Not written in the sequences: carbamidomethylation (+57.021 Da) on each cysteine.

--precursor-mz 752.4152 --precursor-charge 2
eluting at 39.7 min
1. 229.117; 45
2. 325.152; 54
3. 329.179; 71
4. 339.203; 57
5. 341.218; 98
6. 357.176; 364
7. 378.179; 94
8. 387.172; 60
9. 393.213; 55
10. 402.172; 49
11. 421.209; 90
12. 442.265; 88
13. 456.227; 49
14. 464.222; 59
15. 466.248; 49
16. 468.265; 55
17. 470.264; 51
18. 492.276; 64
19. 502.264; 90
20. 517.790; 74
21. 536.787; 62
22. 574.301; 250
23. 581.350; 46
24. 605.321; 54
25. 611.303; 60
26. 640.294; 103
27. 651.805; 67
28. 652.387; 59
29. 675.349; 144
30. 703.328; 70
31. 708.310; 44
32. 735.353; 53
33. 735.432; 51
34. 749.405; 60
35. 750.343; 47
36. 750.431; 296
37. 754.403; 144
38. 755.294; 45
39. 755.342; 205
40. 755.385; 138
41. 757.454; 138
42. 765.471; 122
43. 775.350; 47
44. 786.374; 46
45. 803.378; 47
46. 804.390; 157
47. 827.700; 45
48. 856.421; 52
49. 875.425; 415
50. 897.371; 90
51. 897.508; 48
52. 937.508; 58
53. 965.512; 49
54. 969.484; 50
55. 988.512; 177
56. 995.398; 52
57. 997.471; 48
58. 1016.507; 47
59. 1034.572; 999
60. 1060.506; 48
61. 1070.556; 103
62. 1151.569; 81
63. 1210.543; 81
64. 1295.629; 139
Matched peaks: 229.12: b2; 329.18: a3; 339.20: int(QLP); 357.18: b3; 442.27: a4; 468.27: y4; 470.26: b4; 517.79: y10++; 581.35: y5; 652.39: y6; 765.47: y7; 1034.57: y10
Suggested sequence: LDQLPGDIAIGHVR, very strong, 99%
PTMs: none
Precursor mass error: -3.1 ppm
Matched intensity: 30%
Bond coverage: 7 of 13
Order not shown by the fragments: L1-D2, P5-D7, G11-R14

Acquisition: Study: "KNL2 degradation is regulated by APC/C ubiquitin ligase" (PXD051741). The sample derives from Arabidopsis thaliana. The sample: extract: IgG bead affinity purification, in-gel tryptic digest. The enzyme used for digestion was trypsin. The instrument was maXis.